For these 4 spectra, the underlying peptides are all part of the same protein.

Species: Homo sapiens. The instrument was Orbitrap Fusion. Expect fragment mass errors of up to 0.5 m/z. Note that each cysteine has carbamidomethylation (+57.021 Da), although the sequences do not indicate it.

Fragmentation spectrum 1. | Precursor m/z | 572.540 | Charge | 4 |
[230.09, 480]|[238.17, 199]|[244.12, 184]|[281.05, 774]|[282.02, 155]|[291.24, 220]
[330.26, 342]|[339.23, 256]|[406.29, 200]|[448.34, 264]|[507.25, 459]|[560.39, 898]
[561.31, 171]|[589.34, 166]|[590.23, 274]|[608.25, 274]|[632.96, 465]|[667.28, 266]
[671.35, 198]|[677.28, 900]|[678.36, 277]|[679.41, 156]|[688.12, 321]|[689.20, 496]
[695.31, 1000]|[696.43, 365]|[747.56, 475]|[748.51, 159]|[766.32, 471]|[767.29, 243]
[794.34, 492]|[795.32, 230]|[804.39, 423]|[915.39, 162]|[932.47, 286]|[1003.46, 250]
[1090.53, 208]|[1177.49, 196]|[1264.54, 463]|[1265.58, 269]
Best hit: R(+10)NPETSVTQSSSAQDEPATK(+8)K(+8) - 99%
Ions assigned: [(695.31, "b6"), (677.28, "b6-H2O"), (560.39, "y5"), (281.05, "b2"), (689.20, "y6"), (794.34, "b7"), (747.56, "y14++"), (766.32, "a7"), (632.96, "y12++"), (1264.54, "y12"), (507.25, "b4"), (804.39, "y7"), (696.43, "b6 isotope"), (932.47, "y8"), (590.23, "b5-H2O or b11-H2O++"), (608.25, "b5"), (1265.58, "y12 isotope"), (667.28, "a6"), (448.34, "b8++"), (1003.46, "y9"), (795.32, "b7 isotope"), (291.24, "y2"), (1090.53, "y10"), (671.35, "y6-H2O"), (1177.49, "y11"), (561.31, "y5 isotope"), (589.34, "y11++"), (915.39, "y8-NH3")]

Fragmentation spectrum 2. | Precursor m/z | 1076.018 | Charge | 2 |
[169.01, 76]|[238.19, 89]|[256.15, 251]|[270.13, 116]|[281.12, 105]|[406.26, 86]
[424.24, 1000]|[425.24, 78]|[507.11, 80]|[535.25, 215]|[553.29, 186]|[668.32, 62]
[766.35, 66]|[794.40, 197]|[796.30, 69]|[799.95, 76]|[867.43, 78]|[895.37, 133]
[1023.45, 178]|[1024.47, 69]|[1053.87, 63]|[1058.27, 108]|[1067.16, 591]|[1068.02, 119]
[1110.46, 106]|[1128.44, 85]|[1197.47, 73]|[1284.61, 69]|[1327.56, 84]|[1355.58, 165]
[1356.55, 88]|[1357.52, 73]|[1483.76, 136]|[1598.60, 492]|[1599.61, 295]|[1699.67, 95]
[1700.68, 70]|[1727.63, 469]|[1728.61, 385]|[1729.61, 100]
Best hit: R(+10)NPETSVTQSSSAQDEPATK(+8) - 99%
Ions assigned: [(424.24, "y4"), (1067.16, "precursor-H2O++"), (1598.60, "b15"), (1727.63, "b16"), (1728.61, "b16 isotope"), (1599.61, "b15 isotope"), (256.15, "y2"), (535.25, "y5-H2O"), (794.40, "b7"), (553.29, "y5"), (1023.45, "b9"), (1355.58, "b13"), (1483.76, "b14"), (895.37, "b8"), (1110.46, "b10"), (281.12, "b2"), (1699.67, "a16"), (238.19, "y2-H2O"), (1356.55, "b13 isotope"), (406.26, "y4-H2O"), (1128.44, "y11"), (1327.56, "a13"), (507.11, "b4"), (425.24, "y4 isotope"), (799.95, "b15++"), (1197.47, "b11"), (1284.61, "b12"), (796.30, "y7"), (766.35, "a7"), (668.32, "y6")]

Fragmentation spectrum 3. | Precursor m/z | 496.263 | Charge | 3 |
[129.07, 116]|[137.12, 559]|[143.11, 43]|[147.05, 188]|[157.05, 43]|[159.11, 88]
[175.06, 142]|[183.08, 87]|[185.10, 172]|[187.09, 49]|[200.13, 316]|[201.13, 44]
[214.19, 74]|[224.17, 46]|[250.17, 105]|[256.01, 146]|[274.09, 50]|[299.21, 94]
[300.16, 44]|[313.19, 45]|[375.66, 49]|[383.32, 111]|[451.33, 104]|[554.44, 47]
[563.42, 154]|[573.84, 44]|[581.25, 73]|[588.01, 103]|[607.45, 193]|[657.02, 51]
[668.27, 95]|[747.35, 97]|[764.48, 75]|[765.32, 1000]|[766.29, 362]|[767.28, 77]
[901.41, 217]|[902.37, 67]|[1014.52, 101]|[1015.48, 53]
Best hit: SSVAQIK(+8)PSSGHDR(+10) - 99%
Ions assigned: [(765.32, "y7"), (766.29, "y7 isotope"), (901.41, "y8"), (607.45, "y11++"), (147.05, "a2"), (185.10, "y1"), (256.01, "y7+++ or b3-H2O"), (175.06, "b2"), (383.32, "y7++"), (451.33, "y8++"), (1014.52, "y9"), (747.35, "y7-H2O"), (668.27, "y6"), (581.25, "y5"), (902.37, "y8 isotope"), (1015.48, "y9 isotope"), (657.02, "y12++"), (274.09, "b3"), (157.05, "b2-H2O")]

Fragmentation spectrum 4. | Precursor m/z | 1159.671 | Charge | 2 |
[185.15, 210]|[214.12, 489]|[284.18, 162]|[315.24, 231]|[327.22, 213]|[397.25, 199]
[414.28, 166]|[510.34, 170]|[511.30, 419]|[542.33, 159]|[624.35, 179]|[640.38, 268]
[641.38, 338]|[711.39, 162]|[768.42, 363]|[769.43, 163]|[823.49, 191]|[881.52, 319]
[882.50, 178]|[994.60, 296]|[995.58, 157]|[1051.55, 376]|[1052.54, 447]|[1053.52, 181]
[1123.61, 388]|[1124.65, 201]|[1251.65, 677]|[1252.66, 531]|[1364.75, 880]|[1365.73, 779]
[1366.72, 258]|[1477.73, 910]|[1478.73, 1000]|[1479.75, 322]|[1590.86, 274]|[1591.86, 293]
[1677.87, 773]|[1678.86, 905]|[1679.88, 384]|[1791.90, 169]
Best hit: VNISNISIIIQELLQENIVR(+10) - 99%
Ions assigned: [(1478.73, "y12 isotope"), (1477.73, "y12"), (1678.86, "b15"), (1364.75, "y11"), (1365.73, "y11 isotope"), (1677.87, "y14"), (1251.65, "y10"), (1252.66, "y10 isotope"), (214.12, "b2"), (511.30, "y4"), (1123.61, "y9"), (1679.88, "b15 isotope"), (768.42, "y6"), (641.38, "b6"), (881.52, "y7"), (994.60, "y8"), (1591.86, "y13 isotope"), (1590.86, "y13"), (640.38, "y5"), (327.22, "b3"), (185.15, "y1"), (1124.65, "y9 isotope"), (397.25, "y3"), (823.49, "b8-H2O"), (624.35, "b6-NH3"), (882.50, "y7 isotope"), (510.34, "b5-H2O"), (414.28, "b4"), (769.43, "y6 isotope"), (711.39, "b7-NH3"), (284.18, "y2"), (995.58, "y8 isotope")]

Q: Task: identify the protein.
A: Pre-mRNA-splicing factor CWC22 homolog (CWC22, Q9HCG8).

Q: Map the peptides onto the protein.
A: SSVAQIKPSSGHDR (3-16), RNPETSVTQSSSAQDEPATK (97-116), RNPETSVTQSSSAQDEPATKK (97-117), VNISNISIIIQELLQENIVR (173-192).

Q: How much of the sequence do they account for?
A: Coverage = 55/908 residues = 6%.